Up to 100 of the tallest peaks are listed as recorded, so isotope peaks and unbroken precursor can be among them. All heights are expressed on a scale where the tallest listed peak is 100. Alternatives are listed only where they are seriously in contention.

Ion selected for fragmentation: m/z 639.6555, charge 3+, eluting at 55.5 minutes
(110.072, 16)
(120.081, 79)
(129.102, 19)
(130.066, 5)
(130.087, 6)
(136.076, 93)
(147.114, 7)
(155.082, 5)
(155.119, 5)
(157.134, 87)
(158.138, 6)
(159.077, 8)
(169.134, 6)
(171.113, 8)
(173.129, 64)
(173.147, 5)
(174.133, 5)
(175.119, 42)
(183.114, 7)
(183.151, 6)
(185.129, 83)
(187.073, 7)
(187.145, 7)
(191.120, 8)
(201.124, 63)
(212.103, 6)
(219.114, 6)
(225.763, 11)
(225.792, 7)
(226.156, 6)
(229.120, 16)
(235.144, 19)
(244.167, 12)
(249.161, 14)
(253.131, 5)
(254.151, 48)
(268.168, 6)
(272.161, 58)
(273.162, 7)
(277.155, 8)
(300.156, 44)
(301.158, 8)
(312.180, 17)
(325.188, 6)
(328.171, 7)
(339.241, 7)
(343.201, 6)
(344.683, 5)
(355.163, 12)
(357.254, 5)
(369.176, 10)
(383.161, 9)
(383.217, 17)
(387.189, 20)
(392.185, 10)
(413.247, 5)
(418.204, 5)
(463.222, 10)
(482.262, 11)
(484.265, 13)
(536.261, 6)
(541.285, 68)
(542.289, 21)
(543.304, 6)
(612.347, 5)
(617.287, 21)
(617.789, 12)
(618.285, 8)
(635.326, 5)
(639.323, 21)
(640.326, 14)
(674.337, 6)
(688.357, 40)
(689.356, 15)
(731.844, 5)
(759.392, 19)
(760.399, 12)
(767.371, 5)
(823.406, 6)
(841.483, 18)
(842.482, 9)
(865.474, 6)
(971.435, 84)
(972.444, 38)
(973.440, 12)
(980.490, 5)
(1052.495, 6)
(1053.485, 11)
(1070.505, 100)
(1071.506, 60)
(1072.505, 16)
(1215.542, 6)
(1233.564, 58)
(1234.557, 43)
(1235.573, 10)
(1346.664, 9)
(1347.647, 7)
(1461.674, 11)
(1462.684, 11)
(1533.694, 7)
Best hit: LASLADLYVN[Ammonia-loss]DAFGTAHR (75%)
What each peak is:
110.072: imm H
120.081: imm F
136.076: imm Y
157.134: a2
158.138: a2+i
159.077: int(AS)
173.129: int(SL-CO)
174.133: int(SL-CO)+i
175.119: y1
183.114: int(SL-H2O)
185.129: b2
187.073: int(AD)
191.120: int(AF-CO)
201.124: int(SL)
219.114: int(AF)
229.120: int(DL)
244.167: a3
249.161: int(LY-CO)
254.151: b3-H2O
272.161: b3
273.162: b3+i
277.155: int(LY)
300.156: int(LAD)
301.158: int(LAD)+i
312.180: y2
343.201: int(ASLA)
344.683: y6²⁺
383.161: int(VN[Ammonia-loss]DA)
383.217: y3
387.189: int(SLAD)
392.185: int(DLY)
463.222: int(ADLY)
484.265: y4
541.285: y5
542.289: y5+i
617.287: y11²⁺
617.789: y11²⁺+i
688.357: y6
689.356: y6+i
759.392: y7
760.399: y7+i
823.406: y15²⁺
971.435: y9
972.444: y9+i
973.440: y9+2i
1052.495: y10-H2O
1053.485: y10-NH3
1070.505: y10
1071.506: y10+i
1072.505: y10+2i
1215.542: y11-H2O
1233.564: y11
1234.557: y11+i
1346.664: y12
1461.674: y13
1462.684: y13+i

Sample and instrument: Cleaved with trypsin. The fragments were produced by HCD.